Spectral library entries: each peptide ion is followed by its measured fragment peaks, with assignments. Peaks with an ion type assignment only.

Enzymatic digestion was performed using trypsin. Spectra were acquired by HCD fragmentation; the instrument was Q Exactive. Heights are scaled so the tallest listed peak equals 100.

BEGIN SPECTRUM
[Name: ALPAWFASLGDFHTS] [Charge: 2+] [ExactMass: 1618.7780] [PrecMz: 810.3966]
m/e	Abundance	label
185.129	14	b2
282.183	17	b3
326.147	53	y3-H2O
344.159	59	y3
355.176	100	internal PAW
473.214	31	y4-H2O
491.228	15	y4
502.244	32	internal PAWF
573.280	15	internal PAWFA
645.258	17	y6-H2O
663.277	38	y6
758.346	16	y7-H2O
863.391	27	y8
934.428	31	y9
1063.489	11	y10-H2O
1081.493	28	y10
END SPECTRUM
How sure: 0.99

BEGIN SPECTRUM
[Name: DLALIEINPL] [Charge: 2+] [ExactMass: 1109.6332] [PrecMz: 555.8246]
m/e	Abundance	label
185.129	10	internal LA
199.180	9	internal LI-CO
201.124	100	a2
211.143	2	y2-H2O
215.139	8	internal IE-CO
225.123	2	internal IE-H2O
227.176	4	internal LI
228.135	4	internal IN
229.119	68	b2
229.155	92	y2
243.134	22	internal IE
298.213	4	internal LAL
300.155	58	b3
325.187	4	y3-H2O
326.174	4	y3-NH3
339.169	3	internal EIN-H2O
343.200	2	y3
356.219	12	internal LIE
357.179	3	internal EIN
385.247	3	a4
413.239	18	b4
427.256	8	internal ALIE
526.329	2	b5
655.368	4	b6
END SPECTRUM
How sure: 0.99

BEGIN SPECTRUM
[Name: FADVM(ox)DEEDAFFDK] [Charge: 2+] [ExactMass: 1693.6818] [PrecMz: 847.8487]
m/e	Abundance	label
187.071	5	internal AD
187.108	27	internal DV-CO
191.118	45	a2
215.103	5	internal DV
219.113	52	b2
244.130	5	y2-H2O
245.077	5	internal DE
247.110	5	internal VM(ox)
262.140	25	y2
263.070	18	internal M(ox)D
334.140	100	b3
356.109	5	internal DEE-H2O
362.138	7	internal DVM(ox)
374.121	6	internal DEE
409.210	43	y3
556.280	31	y4
627.313	38	y5
742.344	24	y6
871.379	10	y7
1000.433	8	y8
1115.454	25	y9
1262.486	7	y10
END SPECTRUM
How sure: 0.99

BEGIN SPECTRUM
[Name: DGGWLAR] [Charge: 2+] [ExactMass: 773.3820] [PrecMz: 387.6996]
m/e	Abundance	label
185.129	10	internal LA
216.113	16	internal GW-CO
229.131	17	y2-NH3
230.077	3	b3
244.109	18	internal GW
246.157	45	y2
264.651	19	y4-NH3(2+)
272.176	8	internal WL-CO
300.173	2	internal WL
301.132	2	internal GGW
342.215	14	y3-NH3
357.194	2	internal GWL
359.241	100	y3
528.293	3	y4-NH3
545.320	31	y4
602.341	31	y5
659.362	11	y6
END SPECTRUM
How sure: 0.99

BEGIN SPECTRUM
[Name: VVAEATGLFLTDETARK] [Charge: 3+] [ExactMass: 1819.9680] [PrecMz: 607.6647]
m/e	Abundance	label
199.144	32	b2
254.150	11	internal TGL-H2O
272.124	12	internal AEA
272.161	12	internal TGL
475.300	17	y4
604.341	35	y5
719.374	22	y6
802.402	11	y7-H2O
820.417	74	y7
888.473	88	b9
933.501	67	y8
1001.559	100	b10
1080.572	75	y9
1193.652	12	y10
1250.678	33	y11
1351.722	12	y12
END SPECTRUM
How sure: 0.99

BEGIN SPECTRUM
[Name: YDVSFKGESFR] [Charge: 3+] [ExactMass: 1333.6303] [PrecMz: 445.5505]
m/e	Abundance	label
187.108	36	internal VS
207.113	35	internal SF-CO
215.103	14	internal DV
235.108	7	internal SF
251.103	14	a2
276.171	7	internal FK
279.098	11	b2
284.125	7	internal DVS-H2O
302.136	6	internal DVS
305.160	3	y2-NH3
322.187	3	y2
353.682	8	y6-NH3(2+)
362.194	14	y6(2+)
392.192	3	y3-NH3
409.220	23	y3
435.729	3	y7(2+)
479.242	9	y8(2+)
538.264	10	y4
577.275	2	y5-H2O
578.260	6	y5-NH3
595.284	100	y5
706.349	3	y6-NH3
723.377	42	y6
870.454	13	y7
939.482	2	y8-H2O
957.475	21	y8
END SPECTRUM
How sure: 0.99